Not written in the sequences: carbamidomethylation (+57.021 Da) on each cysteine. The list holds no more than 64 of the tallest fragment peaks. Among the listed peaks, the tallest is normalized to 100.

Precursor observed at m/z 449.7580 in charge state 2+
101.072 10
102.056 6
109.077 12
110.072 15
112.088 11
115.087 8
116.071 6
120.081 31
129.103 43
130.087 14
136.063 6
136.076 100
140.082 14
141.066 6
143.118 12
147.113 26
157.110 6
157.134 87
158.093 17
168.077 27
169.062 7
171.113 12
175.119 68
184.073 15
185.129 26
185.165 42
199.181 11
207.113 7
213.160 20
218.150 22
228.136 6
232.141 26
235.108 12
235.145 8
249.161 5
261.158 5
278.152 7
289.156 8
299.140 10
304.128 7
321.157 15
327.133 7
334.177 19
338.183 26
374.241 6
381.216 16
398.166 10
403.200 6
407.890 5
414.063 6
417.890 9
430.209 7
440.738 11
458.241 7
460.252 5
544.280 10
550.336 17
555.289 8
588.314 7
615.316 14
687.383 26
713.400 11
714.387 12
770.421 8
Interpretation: AIVAYYAK - 0.90
Mods: none; Monoisotopic mass: 897.4960 Da; Mass error: +6.1 ppm; Share of listed intensity explained: 37%; Cleavages seen: 6 of 7; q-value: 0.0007; Protein match: Small ribosomal subunit protein uS9 (rps-16, Q7SFJ9); Location: 87-94; Order taken from the database: A1-I2
What each peak is:
101.072 10 ?
102.056 6 ?
109.077 12 ?
110.072 15 ?
112.088 11 ?
115.087 8 ?
116.071 6 ?
120.081 31 ?
129.103 43 y1-H2O
130.087 14 y1-NH3
136.063 6 ?
136.076 100 immonium Y
140.082 14 ?
141.066 6 ?
143.118 12 ?
147.113 26 y1
157.110 6 ?
157.134 87 a2
158.093 17 ?
168.077 27 ?
169.062 7 ?
171.113 12 ?
175.119 68 ?
184.073 15 ?
185.129 26 b2
185.165 42 ?
199.181 11 ?
207.113 7 ?
213.160 20 ?
218.150 22 y2
228.136 6 ?
232.141 26 ?
235.108 12 ?
235.145 8 ?
249.161 5 ?
261.158 5 ?
278.152 7 ?
289.156 8 ?
299.140 10 ?
304.128 7 ?
321.157 15 ?
327.133 7 ?
334.177 19 int VAY
338.183 26 ?
374.241 6 ?
381.216 16 y3
398.166 10 ?
403.200 6 ?
407.890 5 ?
414.063 6 ?
417.890 9 ?
430.209 7 ?
440.738 11 ?
458.241 7 ?
460.252 5 ?
544.280 10 y4
550.336 17 ?
555.289 8 ?
588.314 7 ?
615.316 14 y5
687.383 26 ?
713.400 11 ?
714.387 12 y6
770.421 8 ?

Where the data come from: Source organism: Neurospora crassa. Protein digestion was performed with trypsin. Spectra from Q Exactive.